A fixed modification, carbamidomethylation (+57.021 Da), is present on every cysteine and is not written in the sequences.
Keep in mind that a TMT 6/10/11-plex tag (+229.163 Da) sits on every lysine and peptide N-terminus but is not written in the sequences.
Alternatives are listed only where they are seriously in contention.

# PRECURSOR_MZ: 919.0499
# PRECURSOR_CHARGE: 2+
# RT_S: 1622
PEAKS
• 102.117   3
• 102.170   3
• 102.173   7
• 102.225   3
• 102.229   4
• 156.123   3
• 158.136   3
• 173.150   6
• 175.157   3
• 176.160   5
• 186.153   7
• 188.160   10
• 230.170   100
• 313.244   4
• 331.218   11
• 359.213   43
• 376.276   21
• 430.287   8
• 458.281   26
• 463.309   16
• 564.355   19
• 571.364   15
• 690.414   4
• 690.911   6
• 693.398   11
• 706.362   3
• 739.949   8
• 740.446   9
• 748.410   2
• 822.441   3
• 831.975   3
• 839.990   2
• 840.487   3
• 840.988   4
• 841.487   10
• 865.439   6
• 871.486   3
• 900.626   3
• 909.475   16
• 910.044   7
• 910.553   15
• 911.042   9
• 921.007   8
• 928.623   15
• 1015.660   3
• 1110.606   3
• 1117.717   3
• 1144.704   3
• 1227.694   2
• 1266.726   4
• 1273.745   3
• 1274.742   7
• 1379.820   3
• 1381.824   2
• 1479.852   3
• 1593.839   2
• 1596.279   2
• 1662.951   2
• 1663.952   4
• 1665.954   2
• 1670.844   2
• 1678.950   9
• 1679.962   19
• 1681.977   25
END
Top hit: EVLKSEETSK (99%)
Mods: only the fixed ones
Neutral mass: 1836.085 Da
Residues whose order the peaks leave open: none
Ion assignments: tag ion (230.170) | b1 (359.213) | b2 (458.281) | y1 (376.276) | y3 (564.355) | y2 (463.309) | y6 (909.475) | b4 (928.623) | p-H2O^2 13C (910.553) | b3 (571.364) | a1 (331.218) | y4 (693.398) | y9^2 13C (740.446) | a2 (430.287) | y9^2 (739.949) | p-H2O^2 (910.044) | y8^2 13C (690.911) | y8^2 (690.414) | y7 (1266.726) | y8 (1379.820) | b7 (1273.745) | b6 (1144.704) | b5 (1015.660) | a4 (900.626) | y5 (822.441)

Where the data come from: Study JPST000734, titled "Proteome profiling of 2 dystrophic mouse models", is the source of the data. Organism: Mus musculus. Conditions of this sample: strain: C57BL/6 background; material: tibialis anterior muscle; health: mixed: healthy and Duchenne muscular dystrophy models; time: 16 weeks of age; multiplexed genotypes: wild type, mdx, mdx52 (3 mice each); fraction: IEF fraction 66. Protease for the digest: trypsin. Fragmentation was carried out by HCD, with Q Exactive as the instrument.